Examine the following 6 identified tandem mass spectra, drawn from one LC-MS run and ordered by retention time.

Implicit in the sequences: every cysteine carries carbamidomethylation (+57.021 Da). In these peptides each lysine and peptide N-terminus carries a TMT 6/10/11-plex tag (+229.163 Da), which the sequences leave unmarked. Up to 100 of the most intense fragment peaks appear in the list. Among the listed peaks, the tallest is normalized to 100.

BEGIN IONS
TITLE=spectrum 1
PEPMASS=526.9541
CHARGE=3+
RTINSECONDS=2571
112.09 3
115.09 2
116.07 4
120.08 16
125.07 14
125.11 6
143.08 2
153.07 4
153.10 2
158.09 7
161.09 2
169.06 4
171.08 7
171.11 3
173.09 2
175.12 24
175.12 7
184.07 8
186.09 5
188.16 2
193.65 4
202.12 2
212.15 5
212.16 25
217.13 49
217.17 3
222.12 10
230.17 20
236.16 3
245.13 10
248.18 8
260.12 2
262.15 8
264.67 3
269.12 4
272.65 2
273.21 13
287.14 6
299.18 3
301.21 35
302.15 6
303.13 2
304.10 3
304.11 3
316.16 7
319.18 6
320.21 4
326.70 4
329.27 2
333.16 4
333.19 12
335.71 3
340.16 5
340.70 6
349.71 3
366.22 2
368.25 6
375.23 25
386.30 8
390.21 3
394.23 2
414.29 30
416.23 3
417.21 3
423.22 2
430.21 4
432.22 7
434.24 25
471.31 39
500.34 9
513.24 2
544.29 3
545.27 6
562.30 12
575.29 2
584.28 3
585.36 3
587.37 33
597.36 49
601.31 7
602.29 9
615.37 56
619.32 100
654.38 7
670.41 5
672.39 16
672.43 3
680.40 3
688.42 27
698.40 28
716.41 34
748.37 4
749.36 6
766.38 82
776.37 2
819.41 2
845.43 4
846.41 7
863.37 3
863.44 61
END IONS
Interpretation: ALGGSTPFGQTASR
Confidence: near certain
Monoisotopic mass: 1577.8365 Da; Intensity explained: 72%; Order not fixed by the main ion series: G4-S5
Fragment ions: 112.09 [imm(R-NH3)]; 120.08 [imm(F)]; 158.09 [y1-NH3]; 171.11 [internal LG]; 173.09 [internal TA]; 175.12 [y1]; 186.09 [internal GQ]; 230.17 [cleaved tag]; 245.13 [y2-NH3]; 260.12 [internal TAS]; 262.15 [y2]; 269.12 [internal GQT-H2O]; 272.65 [y5-H2O 2+]; 273.21 [a1]; 287.14 [internal GQT]; 301.21 [b1]; 302.15 [internal PFG]; 303.13 [internal GGST]; 316.16 [y3-NH3]; 333.16 [internal FGQ]; 333.19 [y3]; 386.30 [a2]; 414.29 [b2]; 416.23 [y4-H2O]; 417.21 [y4-NH3]; 423.22 [y8-H2O 2+]; 430.21 [internal PFGQ]; 432.22 [y8 2+]; 434.24 [y4]; 471.31 [b3]; 544.29 [y5-H2O]; 545.27 [y5-NH3]; 562.30 [y5]; 587.37 [a5]; 597.36 [b5-H2O]; 601.31 [y6-H2O]; 602.29 [y6-NH3]; 615.37 [b5]; 619.32 [y6]; 688.42 [a6]; 698.40 [b6-H2O]; 716.41 [b6]; 748.37 [y7-H2O]; 749.36 [y7-NH3]; 766.38 [y7]; 845.43 [y8-H2O]; 846.41 [y8-NH3]; 863.44 [y8]

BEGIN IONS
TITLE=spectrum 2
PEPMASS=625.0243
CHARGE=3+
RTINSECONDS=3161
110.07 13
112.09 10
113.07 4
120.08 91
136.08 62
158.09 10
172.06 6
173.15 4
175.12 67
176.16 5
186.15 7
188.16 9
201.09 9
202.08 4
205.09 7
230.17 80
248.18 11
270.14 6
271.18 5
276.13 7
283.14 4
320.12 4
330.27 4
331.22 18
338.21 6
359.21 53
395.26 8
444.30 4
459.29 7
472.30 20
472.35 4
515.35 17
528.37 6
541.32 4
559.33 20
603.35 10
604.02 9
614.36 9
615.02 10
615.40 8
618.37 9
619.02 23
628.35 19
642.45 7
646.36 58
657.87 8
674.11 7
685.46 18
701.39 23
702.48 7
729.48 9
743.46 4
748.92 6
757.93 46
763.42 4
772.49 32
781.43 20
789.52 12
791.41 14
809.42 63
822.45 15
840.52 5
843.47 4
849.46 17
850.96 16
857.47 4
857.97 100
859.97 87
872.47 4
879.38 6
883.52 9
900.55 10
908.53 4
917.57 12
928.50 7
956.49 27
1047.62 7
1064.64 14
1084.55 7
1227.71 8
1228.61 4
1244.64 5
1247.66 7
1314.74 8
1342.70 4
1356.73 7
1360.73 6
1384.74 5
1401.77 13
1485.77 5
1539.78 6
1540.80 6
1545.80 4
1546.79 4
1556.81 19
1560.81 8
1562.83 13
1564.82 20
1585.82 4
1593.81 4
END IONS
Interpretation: ELSSYFQSGLKR
Confidence: near certain
Monoisotopic mass: 1872.0511 Da; Intensity explained: 63%; Order not fixed by the main ion series: L10-K11
Fragment ions: 112.09 [imm(R-NH3)]; 120.08 [imm(F)]; 136.08 [imm(Y)]; 158.09 [y1-NH3]; 175.12 [y1]; 230.17 [cleaved tag]; 276.13 [internal FQ]; 331.22 [a1]; 359.21 [b1]; 395.26 [y5 2+]; 444.30 [a2]; 459.29 [y6 2+]; 472.30 [b2]; 515.35 [y2-NH3]; 528.37 [internal GLK]; 541.32 [b3-H2O]; 559.33 [b3]; 614.36 [y8 2+]; 615.40 [internal SGLK]; 618.37 [a4]; 619.02 [precursor-H2O 3+]; 628.35 [b4-H2O]; 646.36 [b4]; 657.87 [y9 2+]; 685.46 [y4-NH3]; 701.39 [y10 2+]; 702.48 [y4]; 748.92 [y11-H2O 2+]; 757.93 [y11 2+]; 772.49 [y5-NH3]; 781.43 [a5]; 789.52 [y5]; 791.41 [b5-H2O]; 809.42 [b5]; 900.55 [y6-NH3]; 917.57 [y6]; 928.50 [a6]; 956.49 [b6]; 1047.62 [y7-NH3]; 1064.64 [y7]; 1084.55 [b7]; 1227.71 [y8]; 1228.61 [b9]; 1314.74 [y9]; 1384.74 [y10-NH3]; 1401.77 [y10]

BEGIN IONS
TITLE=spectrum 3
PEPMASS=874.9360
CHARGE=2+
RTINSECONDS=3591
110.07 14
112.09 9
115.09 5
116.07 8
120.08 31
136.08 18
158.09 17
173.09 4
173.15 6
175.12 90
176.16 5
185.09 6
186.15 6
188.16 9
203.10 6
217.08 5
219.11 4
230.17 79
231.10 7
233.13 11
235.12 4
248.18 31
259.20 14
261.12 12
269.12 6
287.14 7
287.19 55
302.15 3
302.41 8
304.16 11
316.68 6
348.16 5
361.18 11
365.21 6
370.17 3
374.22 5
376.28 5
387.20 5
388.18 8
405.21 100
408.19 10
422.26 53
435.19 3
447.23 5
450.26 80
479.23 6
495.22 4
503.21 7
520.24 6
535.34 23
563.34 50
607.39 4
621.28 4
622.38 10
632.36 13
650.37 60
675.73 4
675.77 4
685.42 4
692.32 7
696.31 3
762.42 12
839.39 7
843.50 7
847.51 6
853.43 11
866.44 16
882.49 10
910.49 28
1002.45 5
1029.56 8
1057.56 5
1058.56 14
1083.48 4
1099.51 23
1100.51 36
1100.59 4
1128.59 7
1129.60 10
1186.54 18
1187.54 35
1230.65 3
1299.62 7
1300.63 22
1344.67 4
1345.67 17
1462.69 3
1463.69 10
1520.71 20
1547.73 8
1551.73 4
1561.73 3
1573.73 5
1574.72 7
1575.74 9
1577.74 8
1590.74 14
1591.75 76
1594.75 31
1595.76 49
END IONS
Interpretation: GYISPYFATDTER
Confidence: near certain
Monoisotopic mass: 1747.8620 Da; Intensity explained: 62%; Order not fixed by the main ion series: none
Fragment ions: 112.09 [imm(R-NH3)]; 120.08 [imm(F)]; 136.08 [imm(Y)]; 158.09 [y1-NH3]; 173.09 [internal AT]; 175.12 [y1]; 185.09 [internal SP]; 203.10 [internal TE-CO]; 217.08 [internal TD]; 219.11 [internal FA]; 230.17 [cleaved tag]; 231.10 [internal TE]; 233.13 [internal PY-CO]; 259.20 [a1]; 261.12 [internal PY]; 287.14 [y2-NH3]; 287.19 [b1]; 304.16 [y2]; 348.16 [internal SPY]; 387.20 [y3-H2O]; 388.18 [y3-NH3]; 405.21 [y3]; 408.19 [internal PYF]; 422.26 [a2]; 435.19 [internal FATD]; 450.26 [b2]; 479.23 [internal PYFA]; 495.22 [internal SPYF]; 503.21 [y4-NH3]; 520.24 [y4]; 535.34 [a3]; 563.34 [b3]; 621.28 [y5]; 622.38 [a4]; 632.36 [b4-H2O]; 650.37 [b4]; 692.32 [y6]; 839.39 [y7]; 882.49 [a6]; 910.49 [b6]; 1002.45 [y8]; 1029.56 [a7]; 1057.56 [b7]; 1099.51 [y9]; 1100.59 [a8]; 1128.59 [b8]; 1186.54 [y10]; 1299.62 [y11]; 1344.67 [b10]; 1462.69 [y12]

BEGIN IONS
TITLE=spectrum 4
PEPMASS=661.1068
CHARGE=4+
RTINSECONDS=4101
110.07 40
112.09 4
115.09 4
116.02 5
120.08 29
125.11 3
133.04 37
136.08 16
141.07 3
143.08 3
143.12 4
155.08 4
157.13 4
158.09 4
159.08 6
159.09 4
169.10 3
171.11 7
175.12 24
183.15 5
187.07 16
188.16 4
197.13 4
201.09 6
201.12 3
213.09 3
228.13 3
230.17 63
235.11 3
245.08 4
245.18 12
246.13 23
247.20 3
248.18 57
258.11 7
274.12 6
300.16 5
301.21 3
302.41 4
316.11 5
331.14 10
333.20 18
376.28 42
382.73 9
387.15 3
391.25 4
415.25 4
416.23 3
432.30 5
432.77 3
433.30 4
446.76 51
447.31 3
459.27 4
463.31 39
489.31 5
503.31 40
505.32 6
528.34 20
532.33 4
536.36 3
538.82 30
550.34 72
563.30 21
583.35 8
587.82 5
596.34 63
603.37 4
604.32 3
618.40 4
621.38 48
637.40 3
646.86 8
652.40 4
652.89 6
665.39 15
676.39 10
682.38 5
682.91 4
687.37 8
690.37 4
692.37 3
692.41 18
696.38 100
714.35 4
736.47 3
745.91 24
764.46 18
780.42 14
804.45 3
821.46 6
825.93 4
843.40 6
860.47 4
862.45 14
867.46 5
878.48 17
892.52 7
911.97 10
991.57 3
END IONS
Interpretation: NALHVQLADEAVCIGEAASSK
Confidence: near certain
Monoisotopic mass: 2640.3947 Da; Intensity explained: 71%; Order not fixed by the main ion series: N1-A2, E10-A11
Fragment ions: 110.07 [imm(H)]; 115.09 [internal AA-CO]; 133.04 [imm(C(cam))]; 141.07 [internal AS-H2O]; 143.08 [internal AA]; 143.12 [internal AV-CO]; 159.08 [internal AS]; 171.11 [internal AV]; 187.07 [internal AD]; 201.09 [internal EA]; 228.13 [internal VQ]; 230.17 [cleaved tag]; 245.08 [internal DE]; 246.13 [internal CI-CO]; 258.11 [internal GEA]; 274.12 [internal CI]; 300.16 [internal LAD]; 316.11 [internal ADE]; 331.14 [internal AVC]; 333.20 [b4 2+]; 376.28 [y1]; 382.73 [b5 2+]; 387.15 [internal ADEA]; 415.25 [b2]; 446.76 [b6 2+]; 463.31 [y2]; 503.31 [b7 2+]; 528.34 [b3]; 532.33 [y3-H2O]; 538.82 [b8 2+]; 550.34 [y3]; 587.82 [b9-NH3 2+]; 596.34 [b9 2+]; 603.37 [y4-H2O]; 621.38 [y4]; 637.40 [a4]; 665.39 [b4]; 687.37 [b11-H2O 2+]; 692.41 [y5]; 696.38 [b11 2+]; 736.47 [a5]; 745.91 [b12 2+]; 764.46 [b5]; 821.46 [y6]; 825.93 [b13 2+]; 860.47 [y7-H2O]; 878.48 [y7]; 892.52 [b6]; 991.57 [y8]

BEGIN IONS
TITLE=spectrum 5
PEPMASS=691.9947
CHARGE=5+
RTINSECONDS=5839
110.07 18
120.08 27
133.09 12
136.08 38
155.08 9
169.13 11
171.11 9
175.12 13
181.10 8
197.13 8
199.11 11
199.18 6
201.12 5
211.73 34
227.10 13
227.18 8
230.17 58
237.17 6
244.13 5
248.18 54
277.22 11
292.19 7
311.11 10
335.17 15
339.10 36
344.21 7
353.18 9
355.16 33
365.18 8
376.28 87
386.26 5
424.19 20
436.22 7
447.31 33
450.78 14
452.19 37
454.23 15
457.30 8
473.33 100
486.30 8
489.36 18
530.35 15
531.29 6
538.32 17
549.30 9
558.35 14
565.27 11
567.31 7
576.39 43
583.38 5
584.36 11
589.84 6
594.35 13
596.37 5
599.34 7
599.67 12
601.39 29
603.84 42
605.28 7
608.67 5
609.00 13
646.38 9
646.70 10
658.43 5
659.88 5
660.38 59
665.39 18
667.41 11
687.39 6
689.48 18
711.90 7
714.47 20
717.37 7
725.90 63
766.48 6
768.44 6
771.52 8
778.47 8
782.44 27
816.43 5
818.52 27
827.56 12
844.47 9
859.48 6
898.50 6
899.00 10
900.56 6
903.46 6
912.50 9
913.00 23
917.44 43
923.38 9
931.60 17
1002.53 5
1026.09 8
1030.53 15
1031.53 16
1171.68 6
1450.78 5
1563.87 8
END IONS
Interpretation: MEDKLMLMIPGPTPVPEQVLLAM(+15.99)AK
Confidence: near certain
Monoisotopic mass: 3454.9284 Da; Intensity explained: 37%; Order not fixed by the main ion series: M1-D3, K4-L5, P10-G11, P12-L20
Fragment ions: 230.17 [cleaved tag]; 353.18 [internal PGPT]; 355.16 [internal PEQ]; 376.28 [y1]; 447.31 [y2]; 454.23 [internal VPEQ]; 530.35 [y3-CH4SO]; 538.32 [b5 2+]; 549.30 [internal PGPTPV]; 567.31 [internal PEQVL]; 594.35 [y3]; 601.39 [y4-CH4SO]; 603.84 [b6 2+]; 605.28 [b3]; 660.38 [b7 2+]; 665.39 [y4]; 714.47 [y5-CH4SO]; 725.90 [b8 2+]; 778.47 [y5]; 782.44 [b9 2+]; 827.56 [y6-CH4SO]; 859.48 [b11 2+]; 899.00 [b12-H2O 2+]; 1450.78 [b8]; 1563.87 [b9]

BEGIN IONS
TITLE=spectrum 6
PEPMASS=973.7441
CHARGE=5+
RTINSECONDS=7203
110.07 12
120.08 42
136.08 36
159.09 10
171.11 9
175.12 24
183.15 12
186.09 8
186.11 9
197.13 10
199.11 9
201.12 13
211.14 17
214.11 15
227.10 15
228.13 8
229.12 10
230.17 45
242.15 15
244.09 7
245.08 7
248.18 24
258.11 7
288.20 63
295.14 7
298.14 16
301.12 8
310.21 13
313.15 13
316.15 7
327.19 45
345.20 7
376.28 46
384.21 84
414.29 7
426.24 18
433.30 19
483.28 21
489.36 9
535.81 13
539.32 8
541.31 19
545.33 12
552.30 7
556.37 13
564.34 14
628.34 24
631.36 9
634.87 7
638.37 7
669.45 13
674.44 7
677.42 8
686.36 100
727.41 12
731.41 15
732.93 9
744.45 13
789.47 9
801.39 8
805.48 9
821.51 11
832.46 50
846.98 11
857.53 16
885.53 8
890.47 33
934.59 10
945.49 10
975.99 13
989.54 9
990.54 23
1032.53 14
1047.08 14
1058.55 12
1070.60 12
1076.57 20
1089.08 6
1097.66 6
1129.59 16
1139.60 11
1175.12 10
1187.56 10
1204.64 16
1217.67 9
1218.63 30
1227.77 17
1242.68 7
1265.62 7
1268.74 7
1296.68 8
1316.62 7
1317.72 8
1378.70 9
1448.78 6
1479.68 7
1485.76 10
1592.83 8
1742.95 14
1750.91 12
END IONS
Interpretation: AIMWTPEAIQDPDKILNSVTVDILPSQLIQSVYVSPTAPR
Confidence: very likely
Monoisotopic mass: 4863.6502 Da; Intensity explained: 30%; Order not fixed by the main ion series: A1-I2, P6-E7, Q10-D11, P12-D22, P25-L28, P36-P39
Fragment ions: 136.08 [imm(Y)]; 159.09 [imm(W)]; 175.12 [y1]; 230.17 [cleaved tag]; 295.14 [internal PSQ-H2O]; 298.14 [internal PEA]; 313.15 [internal PSQ]; 316.15 [internal TVD]; 414.29 [b2]; 426.24 [internal LPSQ]; 539.32 [internal PSQLI]; 541.31 [y5]; 545.33 [b3]; 628.34 [y6]; 727.41 [y7]; 731.41 [b4]; 832.46 [b5]; 890.47 [y8]; 989.54 [y9]; 1058.55 [b7]; 1076.57 [y10]; 1129.59 [b8]; 1204.64 [y11]; 1242.68 [b9]; 1317.72 [y12]; 1448.78 [b22 2+]; 1485.76 [b11]; 1742.95 [y16]

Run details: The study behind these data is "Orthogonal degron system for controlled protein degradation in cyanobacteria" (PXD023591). The sample is from Synechococcus elongatus PCC 7942 = FACHB-805. Acetone precipitation, TFE-assisted reduction/alkylation, trypsin/LysC digestion, C18 StageTip cleanup, TMT labelling and pooling; nanoLC C18 125-min gradient on Q Exactive HF-X, top-15 HCD DDA. The proteins had been digested by trypsin.